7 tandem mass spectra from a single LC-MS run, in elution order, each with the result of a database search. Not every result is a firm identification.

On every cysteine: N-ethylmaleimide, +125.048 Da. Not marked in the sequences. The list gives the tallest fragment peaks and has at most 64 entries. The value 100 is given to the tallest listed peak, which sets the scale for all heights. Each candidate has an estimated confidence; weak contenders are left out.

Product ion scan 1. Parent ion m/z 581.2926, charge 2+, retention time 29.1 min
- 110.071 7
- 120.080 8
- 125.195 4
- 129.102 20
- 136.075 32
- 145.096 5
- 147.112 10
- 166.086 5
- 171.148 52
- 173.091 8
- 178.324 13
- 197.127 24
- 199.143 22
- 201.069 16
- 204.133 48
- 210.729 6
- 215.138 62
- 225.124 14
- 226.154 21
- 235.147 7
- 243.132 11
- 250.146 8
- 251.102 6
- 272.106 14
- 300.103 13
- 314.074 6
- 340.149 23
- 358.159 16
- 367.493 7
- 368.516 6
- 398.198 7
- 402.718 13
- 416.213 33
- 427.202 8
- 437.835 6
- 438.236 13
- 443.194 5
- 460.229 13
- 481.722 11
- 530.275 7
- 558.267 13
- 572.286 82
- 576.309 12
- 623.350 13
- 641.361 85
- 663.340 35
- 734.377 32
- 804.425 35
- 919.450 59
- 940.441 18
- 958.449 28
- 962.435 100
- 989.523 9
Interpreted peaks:
129.102: y1-H2O
136.075: immonium Y
147.112: y1
204.133: y2
215.138: a2
225.124: b2-H2O
226.154: int(PK)
243.132: b2
340.149: b3-H2O
358.159: b3
398.198: y4-H2O
402.718: y7++
416.213: y4
438.236: int(PKPD)
460.229: y8++
572.286: precursor-H2O++
623.350: y6-H2O
641.361: y6
804.425: y7
919.450: y8
940.441: b8-H2O
958.449: b8
Candidate: EIDYPKPDGK (prob. 99%)
Modifications: none | Backbone bonds with an ion: 6 of 9 | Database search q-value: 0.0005 | Precursor neutral mass: 1160.571 Da

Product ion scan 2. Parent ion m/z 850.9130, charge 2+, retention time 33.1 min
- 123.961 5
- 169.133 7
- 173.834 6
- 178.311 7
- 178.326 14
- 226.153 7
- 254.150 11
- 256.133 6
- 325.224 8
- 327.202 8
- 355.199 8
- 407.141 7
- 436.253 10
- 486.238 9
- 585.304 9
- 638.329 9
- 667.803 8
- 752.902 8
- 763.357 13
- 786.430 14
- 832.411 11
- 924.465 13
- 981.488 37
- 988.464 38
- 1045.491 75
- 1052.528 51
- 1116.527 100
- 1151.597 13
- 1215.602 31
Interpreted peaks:
254.150: int(GPV)
256.133: int(TGP)
327.202: int(VVAG)
355.199: int(TGPV)
486.238: b5
585.304: b6
638.329: b7-H2O
763.357: y6
924.465: y8-CH4SO
981.488: y9-CH4SO
988.464: y8
1045.491: y9
1052.528: y10-CH4SO
1116.527: y10
1151.597: y11-CH4SO
1215.602: y11
Candidate: MTGPVVAGPQGM[Oxidation]QQQR (prob. 90%)
Modifications: oxidation on M12 | Backbone bonds with an ion: 5 of 15 | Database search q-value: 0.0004 | Protein match: BY PROTMAP: gi|647399240|emb|CDR43805.1| RHTO0S08e06018g1_1 [Rhodosporidium toruloides] (FGENESH: predicted gene_5.502, A0A0K3CIN7) | Precursor neutral mass: 1699.811 Da

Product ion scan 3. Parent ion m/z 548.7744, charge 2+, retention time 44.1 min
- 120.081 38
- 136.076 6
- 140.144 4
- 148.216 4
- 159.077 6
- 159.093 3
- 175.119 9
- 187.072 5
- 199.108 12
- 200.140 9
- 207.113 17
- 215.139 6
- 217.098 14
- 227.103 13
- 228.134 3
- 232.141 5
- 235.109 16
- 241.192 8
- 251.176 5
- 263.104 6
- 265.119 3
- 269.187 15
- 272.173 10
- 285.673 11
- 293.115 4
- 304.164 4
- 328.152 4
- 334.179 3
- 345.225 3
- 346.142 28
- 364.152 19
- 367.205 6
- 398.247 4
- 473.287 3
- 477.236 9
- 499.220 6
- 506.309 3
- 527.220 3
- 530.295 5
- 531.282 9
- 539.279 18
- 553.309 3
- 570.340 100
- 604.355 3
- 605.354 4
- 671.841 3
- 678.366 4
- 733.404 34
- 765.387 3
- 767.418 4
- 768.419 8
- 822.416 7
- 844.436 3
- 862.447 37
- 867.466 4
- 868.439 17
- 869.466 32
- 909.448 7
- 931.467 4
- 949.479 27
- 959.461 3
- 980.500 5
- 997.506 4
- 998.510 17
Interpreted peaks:
120.081: immonium F
136.076: immonium Y
175.119: y1
207.113: a2
217.098: b2-H2O
232.141: y2
235.109: b2
265.119: int(EY-CO)
285.673: y5++
293.115: int(EY)
345.225: y3
346.142: b3-H2O
364.152: b3
367.205: y6++
473.287: y4
499.220: a4
527.220: b4
553.309: y5-NH3
570.340: y5
733.404: y6
844.436: y7-H2O
862.447: y7
931.467: y8-H2O
949.479: y8
Candidate: FSEYPQLGR (prob. 99%)
Modifications: none | Backbone bonds with an ion: 8 of 8 | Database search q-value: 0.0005 | Precursor neutral mass: 1095.534 Da

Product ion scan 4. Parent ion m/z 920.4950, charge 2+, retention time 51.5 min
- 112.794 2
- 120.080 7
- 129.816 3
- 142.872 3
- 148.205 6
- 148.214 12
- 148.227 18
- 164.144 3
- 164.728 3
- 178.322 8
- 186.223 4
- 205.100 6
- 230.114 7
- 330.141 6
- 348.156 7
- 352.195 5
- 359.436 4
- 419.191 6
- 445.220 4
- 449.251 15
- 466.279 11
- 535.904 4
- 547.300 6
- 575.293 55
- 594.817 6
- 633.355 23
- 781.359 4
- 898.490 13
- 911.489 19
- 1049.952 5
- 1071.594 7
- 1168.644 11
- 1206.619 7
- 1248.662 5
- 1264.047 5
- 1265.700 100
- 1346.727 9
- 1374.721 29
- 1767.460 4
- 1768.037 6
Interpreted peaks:
120.080: immonium F
330.141: b3-H2O
348.156: b3
352.195: y3-NH3
419.191: b4
449.251: y4-NH3
466.279: y4
547.300: a5
575.293: b5
594.817: b12-H2O++
633.355: y13++
911.489: precursor-H2O++
1071.594: y11
1168.644: y12
1206.619: b12
1248.662: y13-NH3
1265.700: y13
1346.727: a14
1374.721: b14
Candidate: [Acetyl]-ASFARPPPPATAPAPPPR (prob. 90%)
Modifications: acetylation on the N-terminus | Backbone bonds with an ion: 7 of 17 | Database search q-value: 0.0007 | Precursor neutral mass: 1838.975 Da

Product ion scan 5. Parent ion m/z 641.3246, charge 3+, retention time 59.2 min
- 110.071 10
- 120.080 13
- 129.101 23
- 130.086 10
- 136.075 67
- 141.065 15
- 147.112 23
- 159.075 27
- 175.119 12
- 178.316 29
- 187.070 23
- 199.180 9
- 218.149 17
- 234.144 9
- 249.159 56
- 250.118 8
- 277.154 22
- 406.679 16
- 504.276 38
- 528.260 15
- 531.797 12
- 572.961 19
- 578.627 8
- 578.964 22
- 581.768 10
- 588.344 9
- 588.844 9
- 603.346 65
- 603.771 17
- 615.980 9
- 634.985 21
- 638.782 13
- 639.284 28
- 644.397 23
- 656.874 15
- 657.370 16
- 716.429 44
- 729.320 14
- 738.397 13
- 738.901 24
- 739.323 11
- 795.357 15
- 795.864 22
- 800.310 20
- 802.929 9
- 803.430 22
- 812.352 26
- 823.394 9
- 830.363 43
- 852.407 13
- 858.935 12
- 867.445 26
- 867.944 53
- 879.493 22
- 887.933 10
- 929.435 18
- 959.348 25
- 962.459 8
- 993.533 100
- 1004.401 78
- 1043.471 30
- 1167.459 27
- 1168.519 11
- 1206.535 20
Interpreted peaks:
136.075: immonium Y
175.119: y1
406.679: b9-H2O++
504.276: y4
603.346: y5
603.771: b12++
716.429: y6
729.320: b8
812.352: b9-H2O
830.363: b9
879.493: y7
929.435: b10
993.533: y8
1043.471: b11
1206.535: b12
Candidate: KADGADGNTVNYLVTLDR (prob. 90%)
Modifications: none | Backbone bonds with an ion: 8 of 17 | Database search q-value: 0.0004 | Precursor neutral mass: 1920.952 Da

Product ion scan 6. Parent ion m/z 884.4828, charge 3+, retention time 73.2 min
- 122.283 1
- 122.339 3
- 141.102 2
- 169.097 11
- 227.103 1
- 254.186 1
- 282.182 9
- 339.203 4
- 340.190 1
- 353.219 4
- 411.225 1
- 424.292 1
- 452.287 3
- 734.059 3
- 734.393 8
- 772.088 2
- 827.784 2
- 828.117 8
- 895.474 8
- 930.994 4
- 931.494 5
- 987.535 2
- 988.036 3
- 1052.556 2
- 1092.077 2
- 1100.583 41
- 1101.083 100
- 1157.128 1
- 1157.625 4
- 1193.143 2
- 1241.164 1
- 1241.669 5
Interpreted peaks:
282.182: int(PAI)
339.203: b4
340.190: int(IPE)
411.225: int(AIPE)
424.292: a5
452.287: b5
827.784: y25+++
895.474: y18++
930.994: y19++
931.494: y19++ 13C
987.535: y20++
988.036: y20++ 13C
1092.077: y22-NH3++
1100.583: y22++
1101.083: y22++ 13C
1157.128: y23++
1241.164: y25++
Candidate: AVPAIPELAPLSASSASSSSLSRPTVR (prob. 60%)
Precursor neutral mass: 2650.427 Da

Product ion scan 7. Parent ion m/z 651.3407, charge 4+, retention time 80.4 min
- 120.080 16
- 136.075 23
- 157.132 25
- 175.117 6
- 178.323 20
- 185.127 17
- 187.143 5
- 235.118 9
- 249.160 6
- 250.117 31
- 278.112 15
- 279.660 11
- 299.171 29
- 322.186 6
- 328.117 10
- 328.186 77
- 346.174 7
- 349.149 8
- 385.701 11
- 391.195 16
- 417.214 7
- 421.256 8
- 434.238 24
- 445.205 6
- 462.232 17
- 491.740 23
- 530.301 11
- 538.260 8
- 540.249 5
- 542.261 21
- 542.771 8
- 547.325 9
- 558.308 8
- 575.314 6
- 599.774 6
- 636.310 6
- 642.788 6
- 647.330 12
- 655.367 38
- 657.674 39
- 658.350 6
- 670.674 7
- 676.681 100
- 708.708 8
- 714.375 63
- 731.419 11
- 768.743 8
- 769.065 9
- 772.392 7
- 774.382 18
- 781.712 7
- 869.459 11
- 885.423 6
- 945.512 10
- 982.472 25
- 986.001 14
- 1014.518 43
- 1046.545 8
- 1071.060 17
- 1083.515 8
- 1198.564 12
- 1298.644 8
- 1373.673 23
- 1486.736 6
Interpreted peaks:
120.080: immonium F
136.075: immonium Y
157.132: a2
175.117: y1
185.127: b2
235.118: int(PH)
250.117: int(NY-CO)
278.112: int(NY)
279.660: y4++
299.171: b3
322.186: y2
328.186: y5++
349.149: int(ANY)
385.701: y6++
391.195: int(NYL)
421.256: y3
434.238: a4
445.205: b4-NH3
462.232: b4
491.740: y8++
542.261: y9++
547.325: a5
558.308: y4
575.314: b5
599.774: y10++
655.367: y5
657.674: y17+++
676.681: y18+++
714.375: y19+++
774.382: y13++
885.423: y7
982.472: y8
986.001: y17++
1014.518: y18++
1071.060: y19++
1083.515: y9
Candidate: LANYLGPNLVHLVDTPDDPHVFR (prob. 99%)
Modifications: none | Backbone bonds with an ion: 16 of 22 | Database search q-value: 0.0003 | Precursor neutral mass: 2601.334 Da

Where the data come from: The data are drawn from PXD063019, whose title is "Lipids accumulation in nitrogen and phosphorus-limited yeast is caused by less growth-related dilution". The study covers Yarrowia lipolytica and Rhodotorula toruloides. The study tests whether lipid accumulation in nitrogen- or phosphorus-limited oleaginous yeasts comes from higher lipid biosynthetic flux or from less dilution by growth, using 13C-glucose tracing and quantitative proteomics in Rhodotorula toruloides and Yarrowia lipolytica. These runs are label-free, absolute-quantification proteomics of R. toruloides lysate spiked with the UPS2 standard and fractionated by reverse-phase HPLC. Experimental condition: strain: IFO0880; material: cells; method: label-free data-dependent acquisition, Orbitrap Fusion Lumos. Enzyme: trypsin. The fragmentation method was HCD.